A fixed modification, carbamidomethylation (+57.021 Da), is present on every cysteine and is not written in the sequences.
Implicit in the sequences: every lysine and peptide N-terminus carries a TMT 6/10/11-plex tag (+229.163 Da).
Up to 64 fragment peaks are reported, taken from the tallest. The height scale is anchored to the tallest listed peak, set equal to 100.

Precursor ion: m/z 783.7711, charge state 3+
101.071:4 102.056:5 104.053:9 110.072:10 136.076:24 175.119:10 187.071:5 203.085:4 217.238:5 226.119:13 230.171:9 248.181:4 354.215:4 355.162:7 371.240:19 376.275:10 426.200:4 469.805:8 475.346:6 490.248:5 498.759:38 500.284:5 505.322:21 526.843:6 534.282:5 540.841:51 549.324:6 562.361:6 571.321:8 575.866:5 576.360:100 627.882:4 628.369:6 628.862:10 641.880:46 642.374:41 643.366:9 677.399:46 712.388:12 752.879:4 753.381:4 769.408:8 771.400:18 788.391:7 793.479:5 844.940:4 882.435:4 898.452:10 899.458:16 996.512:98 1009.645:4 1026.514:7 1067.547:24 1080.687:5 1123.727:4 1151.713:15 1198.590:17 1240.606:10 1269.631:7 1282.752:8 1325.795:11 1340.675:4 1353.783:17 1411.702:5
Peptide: VRPGSVLAAAMAPQEAAEPVR [0.99]
Formula: C99[13C]4H174N29[15N]O30S | Calculated mass: 2348.2837 Da | Precursor mass error: +3.3 ppm | Intensity explained: 74% | Species: Rattus norvegicus | Neutral mass: 2348.291 Da | Residues the ladder does not order: V1-L7, E15-A16, P19-V20
Fragment annotation: [(175.119, "y1 +R"), (371.240, "y3 +PV"), (500.284, "y4 +E"), (571.321, "y5 +A"), (771.400, "y7 +EA"), (899.458, "y8 +Q"), (996.512, "y9 +P"), (498.759, "y9 2+"), (1067.547, "y10 +A"), (534.282, "y10 2+"), (1198.590, "y11 +M"), (1269.631, "y12 +A"), (1340.675, "y13 +A"), (1411.702, "y14 +A"), (469.805, "b7 2+"), (1009.645, "b8 +A"), (505.322, "b8 2+"), (540.841, "b9 2+ +A"), (1151.713, "b10 +A"), (576.360, "b10 2+"), (1282.752, "b11 +M"), (641.880, "b11 2+"), (1353.783, "b12 +A"), (677.399, "b12 2+"), (354.215, "y3-NH3"), (882.435, "y8-NH3"), (490.248, "y9-NH3 2+"), (1325.795, "a12"), (203.085, "int(AM)"), (226.119, "int(PQ)"), (355.162, "int(PQE)"), (426.200, "int(APQE)"), (101.071, "Imm-Q"), (102.056, "Imm-E"), (104.053, "Imm-M"), (230.171, "tag ion")]

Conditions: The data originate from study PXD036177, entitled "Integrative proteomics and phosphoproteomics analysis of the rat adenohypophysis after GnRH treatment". The sample material stems from Rattus norvegicus. Sample conditions: material: adenohypophysis; multiplexed conditions: negative control and GnRH (gonadorelin) treated. The proteins underwent trypsin digestion. The peptide ions were fragmented by HCD; the mass spectrometer was Q Exactive HF.